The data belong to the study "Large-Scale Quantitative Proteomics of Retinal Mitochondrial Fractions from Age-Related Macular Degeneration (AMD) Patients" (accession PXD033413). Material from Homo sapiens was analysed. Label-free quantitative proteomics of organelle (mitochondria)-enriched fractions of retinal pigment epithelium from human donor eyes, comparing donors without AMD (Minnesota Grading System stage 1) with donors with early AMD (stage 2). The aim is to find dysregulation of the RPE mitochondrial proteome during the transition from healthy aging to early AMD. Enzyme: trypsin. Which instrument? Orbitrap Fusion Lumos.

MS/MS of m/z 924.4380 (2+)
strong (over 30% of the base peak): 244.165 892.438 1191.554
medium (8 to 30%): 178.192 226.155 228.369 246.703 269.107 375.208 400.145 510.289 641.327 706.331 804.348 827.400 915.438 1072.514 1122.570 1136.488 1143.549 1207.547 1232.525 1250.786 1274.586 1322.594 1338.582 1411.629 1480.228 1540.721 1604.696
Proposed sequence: KLMHMADTIEEGTM[Oxidation]PK
Estimated probability: 75%
Lower-ranked matches: KLMHM[Oxidation]ADTIEEGTMPK [10%]; KLM[Oxidation]HMADTIEEGTMPK [5%]
From protein: Guanine nucleotide-binding protein G(t) subunit alpha-1 (GNAT1, P11488) | Species: Homo sapiens | Measured neutral mass: 1846.861 Da
Identified fragments under the best match:
y(2)-H2O 226.16
y(2) 244.17
int. MHM 400.15
b(4) 510.29
b(5) 641.33
b(7) 827.40
prec-CH4SO 2+ 892.44
prec-H2O 2+ 915.44
y(10)-CH4SO 1072.51
y(11)-CH4SO 1143.55
y(11) 1207.55
y(12)-CH4SO 1274.59
y(12) 1338.58
b(14) 1604.70